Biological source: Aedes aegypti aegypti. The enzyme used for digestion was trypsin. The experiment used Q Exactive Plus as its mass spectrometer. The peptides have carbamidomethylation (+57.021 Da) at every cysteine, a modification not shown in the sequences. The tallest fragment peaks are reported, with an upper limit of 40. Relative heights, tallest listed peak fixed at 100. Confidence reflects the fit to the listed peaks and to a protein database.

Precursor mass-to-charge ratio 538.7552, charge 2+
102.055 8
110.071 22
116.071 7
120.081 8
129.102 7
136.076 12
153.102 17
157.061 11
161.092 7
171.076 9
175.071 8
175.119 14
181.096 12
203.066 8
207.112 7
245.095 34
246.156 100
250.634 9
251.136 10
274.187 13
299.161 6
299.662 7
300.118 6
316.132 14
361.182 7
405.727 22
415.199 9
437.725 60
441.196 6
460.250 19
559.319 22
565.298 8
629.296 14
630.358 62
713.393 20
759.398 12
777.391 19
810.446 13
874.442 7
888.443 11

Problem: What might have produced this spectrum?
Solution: SDPM[Oxidation]AVVDAR
Confidence in the match: very strong

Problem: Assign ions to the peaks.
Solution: 175.119 y1, 246.156 y2, 361.182 y3, 460.250 y4, 559.319 y5, 630.358 y6, 777.391 y7, 874.442 y8, 437.725 y8++, 203.066 b2, 300.118 b3, 713.393 y7-CH4SO, 810.446 y8-CH4SO, 405.727 y8-CH4SO++, 175.071 a2, 245.095 int PM[Oxidation], 316.132 int PM[Oxidation]A, 415.199 int PM[Oxidation]AV, 629.296 int PM[Oxidation]AVVD

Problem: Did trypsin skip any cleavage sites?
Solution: No missed cleavages.

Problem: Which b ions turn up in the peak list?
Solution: b2 and b3.

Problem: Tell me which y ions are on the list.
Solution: y1, y2, y3, y4, y5, y6, y7 and y8.

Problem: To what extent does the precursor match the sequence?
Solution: With a calculated m/z of 538.7557, the error comes to -0.9 ppm.